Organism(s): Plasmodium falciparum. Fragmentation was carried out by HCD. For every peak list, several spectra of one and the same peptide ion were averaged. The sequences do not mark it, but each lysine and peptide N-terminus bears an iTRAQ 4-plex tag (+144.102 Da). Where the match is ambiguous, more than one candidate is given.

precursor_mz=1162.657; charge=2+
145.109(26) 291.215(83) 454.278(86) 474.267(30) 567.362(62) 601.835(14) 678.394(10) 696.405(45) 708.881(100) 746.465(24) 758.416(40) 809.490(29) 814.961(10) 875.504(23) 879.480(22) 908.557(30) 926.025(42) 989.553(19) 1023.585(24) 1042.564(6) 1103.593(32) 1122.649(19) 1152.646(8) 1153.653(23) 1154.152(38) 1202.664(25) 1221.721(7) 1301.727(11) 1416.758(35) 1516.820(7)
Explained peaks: 291.215 is y1+ | 454.278 is y2+ | 567.362 is y3+ | 696.405 is y4+ | 809.490 is y5+ | 908.557 is y6+ | 1023.585 is y7+ | 1122.649 is y8+ | 1221.721 is y9+ | 926.025 is y13++ | 474.267 is b3+ | 746.465 is b4+ | 875.504 is b5+ | 989.553 is b6+ | 1103.593 is b7+ | 1202.664 is b8+ | 601.835 is b8++ | 1301.727 is b9+ | 1416.758 is b10+ | 708.881 is b10++ | 758.416 is b11++ | 814.961 is b12++ | 879.480 is b13++ | 678.394 is y4-H2O+ | 1153.653 is prec-H2O++ | 1154.152 is prec-NH3++ | 145.109 is cleaved tag
Peptide: TLDKENNVVDVIELYK
Match confidence: high, 99%
Modified residues: only the fixed ones; Chemical formula: C96[13C]9H174N23[15N]3O32; Calculated mass: 2323.3000 Da; Cleavages seen: 13 of 15; Taxon: Plasmodium falciparum